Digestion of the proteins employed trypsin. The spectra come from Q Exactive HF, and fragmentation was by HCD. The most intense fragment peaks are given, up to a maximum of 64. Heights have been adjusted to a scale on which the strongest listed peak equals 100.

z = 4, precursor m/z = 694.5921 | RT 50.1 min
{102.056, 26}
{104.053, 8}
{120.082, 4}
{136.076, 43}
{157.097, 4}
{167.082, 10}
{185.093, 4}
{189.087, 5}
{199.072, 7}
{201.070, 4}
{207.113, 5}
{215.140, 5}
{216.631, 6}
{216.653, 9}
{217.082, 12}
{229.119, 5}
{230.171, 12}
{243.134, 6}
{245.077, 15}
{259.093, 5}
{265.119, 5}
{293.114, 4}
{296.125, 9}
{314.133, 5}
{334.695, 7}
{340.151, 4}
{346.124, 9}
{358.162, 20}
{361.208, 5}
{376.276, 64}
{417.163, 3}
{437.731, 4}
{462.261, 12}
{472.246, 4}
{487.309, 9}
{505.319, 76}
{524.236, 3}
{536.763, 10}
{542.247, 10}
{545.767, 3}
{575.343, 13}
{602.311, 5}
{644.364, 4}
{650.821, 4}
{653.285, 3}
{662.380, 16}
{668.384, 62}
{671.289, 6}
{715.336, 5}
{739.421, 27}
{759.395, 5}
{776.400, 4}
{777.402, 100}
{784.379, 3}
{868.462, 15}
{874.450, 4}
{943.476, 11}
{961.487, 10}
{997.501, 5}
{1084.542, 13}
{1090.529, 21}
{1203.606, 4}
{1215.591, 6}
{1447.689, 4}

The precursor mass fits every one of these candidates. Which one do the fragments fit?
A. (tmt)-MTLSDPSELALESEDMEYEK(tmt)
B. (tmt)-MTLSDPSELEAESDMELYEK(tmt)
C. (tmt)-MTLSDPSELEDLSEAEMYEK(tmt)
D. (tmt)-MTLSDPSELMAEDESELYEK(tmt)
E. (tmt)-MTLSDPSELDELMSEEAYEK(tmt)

E. b and y ions that find a matching peak: 13 for A, 13 for B, 15 for C, 13 for D and 19 for E.

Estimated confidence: 99%
Ion assignments:
m/z 376.276: y1
m/z 505.319: y2
m/z 668.384: y3
m/z 334.695: y3^2
m/z 739.421: y4
m/z 868.462: y5
m/z 997.501: y6
m/z 1084.542: y7
m/z 1215.591: y8
m/z 361.208: b1
m/z 462.261: b2
m/z 575.343: b3
m/z 662.380: b4
m/z 777.402: b5
m/z 874.450: b6
m/z 961.487: b7
m/z 1090.529: b8
m/z 1203.606: b9
m/z 1447.689: b11
m/z 487.309: y2-18
m/z 644.364: b4-18
m/z 759.395: b5-18
m/z 943.476: b7-18
m/z 157.097: internal PS-28
m/z 167.082: internal PS-18
m/z 185.093: internal PS
m/z 189.087: internal SE-28
m/z 199.072: internal SE-18
m/z 215.140: internal TL
m/z 217.082: internal SE
m/z 229.119: internal LD
m/z 243.134: internal EL
m/z 245.077: internal DE
m/z 259.093: internal EE
m/z 265.119: internal YE-28
m/z 293.114: internal YE
m/z 296.125: internal PSE-18
m/z 314.133: internal PSE
m/z 340.151: internal ELD-18
m/z 346.124: internal SEE
m/z 358.162: internal ELD
m/z 417.163: internal SEEA
m/z 542.247: internal PSELD
m/z 671.289: internal PSELDE
m/z 102.056: immonium E
m/z 104.053: immonium M
m/z 136.076: immonium Y
m/z 230.171: whole tag